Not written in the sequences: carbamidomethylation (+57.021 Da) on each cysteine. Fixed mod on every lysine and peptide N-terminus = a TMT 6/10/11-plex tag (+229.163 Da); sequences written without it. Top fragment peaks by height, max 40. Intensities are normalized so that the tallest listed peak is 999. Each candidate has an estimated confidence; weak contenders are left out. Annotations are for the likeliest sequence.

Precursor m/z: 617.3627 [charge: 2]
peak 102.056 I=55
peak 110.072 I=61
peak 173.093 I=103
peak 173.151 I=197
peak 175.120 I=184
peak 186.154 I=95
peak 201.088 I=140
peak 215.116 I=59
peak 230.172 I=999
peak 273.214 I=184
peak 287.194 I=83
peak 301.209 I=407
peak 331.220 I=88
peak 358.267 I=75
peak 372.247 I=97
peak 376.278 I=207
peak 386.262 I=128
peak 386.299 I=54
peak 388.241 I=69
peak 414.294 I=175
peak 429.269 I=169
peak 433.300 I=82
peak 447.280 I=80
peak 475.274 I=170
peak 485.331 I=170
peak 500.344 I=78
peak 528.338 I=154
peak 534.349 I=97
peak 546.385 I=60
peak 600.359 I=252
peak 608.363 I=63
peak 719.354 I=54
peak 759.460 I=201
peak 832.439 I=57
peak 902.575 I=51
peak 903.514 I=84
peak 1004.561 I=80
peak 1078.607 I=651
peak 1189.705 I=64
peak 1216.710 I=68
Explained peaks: cleaved tag at 230.172, b1 at 331.220, y1-18 at 358.267, y1 at 376.278, b2 at 388.241, y2 at 433.300, a3 at 447.280, b3 at 475.274, y3 at 534.349, prec-18^2+ at 608.363, y5 at 759.460, y7 at 903.514
Best match: TGSPQTGK
Probability correct: 99%
Monoisotopic mass: 1232.7130 Da; Error: -1.8 ppm; Matched intensity: 36%; Cleavages seen: 6 of 7; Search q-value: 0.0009; From protein: Aldehyde dehydrogenase family protein (H16_A0745, Q0KDM8); Protein positions: 224-231; Organism: Cupriavidus necator; Observed mass: 1232.711 Da

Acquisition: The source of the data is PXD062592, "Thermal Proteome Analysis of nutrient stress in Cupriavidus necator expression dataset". The sample material stems from Cupriavidus necator H16. The sample: strain: H16; material: cells. Digest: trypsin. MS used: Q Exactive. Peaks come from MaxQuant's processed lists, in which most multiply charged fragments are given as 1+.